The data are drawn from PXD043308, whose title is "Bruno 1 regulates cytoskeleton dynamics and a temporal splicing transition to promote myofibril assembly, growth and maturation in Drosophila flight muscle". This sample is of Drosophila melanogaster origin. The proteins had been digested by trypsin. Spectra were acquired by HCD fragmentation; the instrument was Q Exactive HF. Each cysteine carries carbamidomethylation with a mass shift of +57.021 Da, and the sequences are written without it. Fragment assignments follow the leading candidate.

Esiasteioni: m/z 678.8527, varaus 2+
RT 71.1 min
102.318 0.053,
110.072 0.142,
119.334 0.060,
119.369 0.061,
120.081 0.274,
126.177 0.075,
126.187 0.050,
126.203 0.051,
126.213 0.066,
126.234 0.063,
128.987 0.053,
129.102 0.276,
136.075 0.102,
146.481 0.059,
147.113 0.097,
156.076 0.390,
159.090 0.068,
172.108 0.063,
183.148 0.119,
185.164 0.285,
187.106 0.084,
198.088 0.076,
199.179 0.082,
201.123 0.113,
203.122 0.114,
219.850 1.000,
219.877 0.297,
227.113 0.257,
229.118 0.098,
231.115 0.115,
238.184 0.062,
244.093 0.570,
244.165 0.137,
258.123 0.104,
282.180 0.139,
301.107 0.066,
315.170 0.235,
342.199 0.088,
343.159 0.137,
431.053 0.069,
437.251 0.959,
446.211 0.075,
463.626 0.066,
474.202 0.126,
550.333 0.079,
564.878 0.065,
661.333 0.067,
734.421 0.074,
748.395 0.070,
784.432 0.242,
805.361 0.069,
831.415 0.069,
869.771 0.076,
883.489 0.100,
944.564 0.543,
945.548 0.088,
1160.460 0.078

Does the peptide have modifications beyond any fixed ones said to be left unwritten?
No reportable modification.

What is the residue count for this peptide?
Length: 13 residues.

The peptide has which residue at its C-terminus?
Residue: histidine (H).

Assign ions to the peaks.
y1 +H 156.076; y2 +A 227.113; y4 +PL 437.251; y5 +L 550.333; y7 +SF 784.432; b3 +AGD 244.093; b4 +V 343.159; b5 +M 474.202; int. PLA 282.180; Imm-H 110.072; Imm-F 120.081

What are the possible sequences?
#1 AGDVMVSFLPLAH - 0.99

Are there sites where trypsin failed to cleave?
Missed sites: 0.

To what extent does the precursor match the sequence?
The computed m/z is 678.8527; the error is therefore +0.1 ppm.